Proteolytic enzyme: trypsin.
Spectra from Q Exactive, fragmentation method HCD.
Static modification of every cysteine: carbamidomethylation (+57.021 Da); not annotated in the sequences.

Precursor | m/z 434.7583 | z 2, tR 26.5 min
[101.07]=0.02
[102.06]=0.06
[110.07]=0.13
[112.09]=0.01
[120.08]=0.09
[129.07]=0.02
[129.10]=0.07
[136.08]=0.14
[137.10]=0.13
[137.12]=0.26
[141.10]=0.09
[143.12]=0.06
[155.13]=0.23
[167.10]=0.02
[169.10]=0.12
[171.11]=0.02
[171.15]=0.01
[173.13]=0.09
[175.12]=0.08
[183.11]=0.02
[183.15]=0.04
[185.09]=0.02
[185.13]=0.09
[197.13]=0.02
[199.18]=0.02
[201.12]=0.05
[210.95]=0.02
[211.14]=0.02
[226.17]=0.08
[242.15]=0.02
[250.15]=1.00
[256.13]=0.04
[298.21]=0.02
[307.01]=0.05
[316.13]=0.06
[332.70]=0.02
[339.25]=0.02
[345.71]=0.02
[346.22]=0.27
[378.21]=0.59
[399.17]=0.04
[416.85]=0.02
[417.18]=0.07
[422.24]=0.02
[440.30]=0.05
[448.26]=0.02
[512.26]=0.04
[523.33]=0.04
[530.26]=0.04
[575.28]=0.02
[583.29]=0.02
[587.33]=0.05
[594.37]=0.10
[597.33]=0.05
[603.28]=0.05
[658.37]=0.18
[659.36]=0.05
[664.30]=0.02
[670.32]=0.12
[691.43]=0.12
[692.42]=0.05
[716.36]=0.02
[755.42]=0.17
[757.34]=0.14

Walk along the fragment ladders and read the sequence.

From precursor m/z 434.7583 and charge 2+, the neutral mass comes to 867.502 Da.

From the C-terminus, the y series, with water plus one proton (19.018) as its origin:
y1 155.13: +136.11 = K(+8.01)
y2 226.17: +71.04 = A
y3 339.25: +113.08 = L/I
y4 440.30: +101.05 = T
y5 587.33: +147.03 = M(+15.99)
y6 658.37: +71.04 = A
y7 755.42: +97.05 = P
From the last y ion to the intact peptide (MH+): 113.09 = L/I

Take a proton (1.007) as the start and read the b series from the N-terminus:
b2 211.14: +210.13 = a gap that may be L/I + P (this step gives no order)
b? 530.26: +319.12 = a stretch that the mass alone does not identify
Final b -> MH+ less water: 320.24 = a stretch that the mass alone does not identify

We match the spectrum to IPAM(ox)TIAK(+8), calculated mass 867.498 Da. The mass differences alone cannot distinguish L from I.

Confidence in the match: high
Ion assignments: 378.21 (y7++); 346.22 (y7-CH4SO++); 137.12 (y1-H2O); 155.13 (y1); 658.37 (y6); 755.42 (y7); 691.43 (y7-CH4SO); 594.37 (y6-CH4SO); 226.17 (y2); 316.13 (internal-PAM(ox)); 587.33 (y5); 440.30 (y4); 183.15 (a2); 523.33 (y5-CH4SO); 530.26 (b5); 512.26 (b5-H2O); 211.14 (b2); 339.25 (y3)